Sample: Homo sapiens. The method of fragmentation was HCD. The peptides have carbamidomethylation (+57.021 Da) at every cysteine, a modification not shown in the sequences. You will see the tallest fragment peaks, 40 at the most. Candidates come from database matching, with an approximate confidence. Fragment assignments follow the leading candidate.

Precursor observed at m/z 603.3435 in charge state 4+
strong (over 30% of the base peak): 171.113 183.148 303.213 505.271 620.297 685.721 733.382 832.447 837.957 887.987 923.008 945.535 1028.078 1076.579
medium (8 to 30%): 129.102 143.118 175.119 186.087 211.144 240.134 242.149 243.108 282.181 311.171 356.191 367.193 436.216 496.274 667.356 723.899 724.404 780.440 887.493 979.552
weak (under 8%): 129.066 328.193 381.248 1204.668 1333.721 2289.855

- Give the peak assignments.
  175.119 y1
303.213 y2
505.271 y4
620.297 y5
733.382 y6
367.193 y6++
832.447 y7
945.535 y8
1076.579 y9
1204.668 y10
1333.721 y11
667.356 y11++
723.899 y12++
780.440 y13++
837.957 y14++
887.493 y15++
923.008 y16++
979.552 y17++
1028.078 y18++
685.721 y18+++
171.113 b2
242.149 b3
356.191 b4
436.216 b5-NH3
724.404 b14-H2O++
143.118 a2
129.066 int(GA)
183.148 int(PL-CO)
186.087 int(AN)
211.144 int(PL)
243.108 int(GAN)
282.181 int(PLA)
381.248 int(PLAV)
496.274 int(PLAVD)
887.987 y15++ iso1

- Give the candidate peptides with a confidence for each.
  IGANPLAVDLLEKMLVLDSDKR
Conf.: high, 90%

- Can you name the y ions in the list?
  y1, y2, y4, y5, y6, y7, y8, y9, y10, y11, y12, y13, y14, y15, y16, y17 and y18.

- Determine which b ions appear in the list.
  b2, b3 and b4.

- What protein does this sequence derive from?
  Mitogen-activated protein kinase 14 (MAPK14, Q16539), residues 275 to 296.

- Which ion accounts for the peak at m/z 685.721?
  At m/z 685.721 the ion is y18+++, which denotes the last 18 residues (PLAVDLLEKMLVLDSDKR), charge 3+.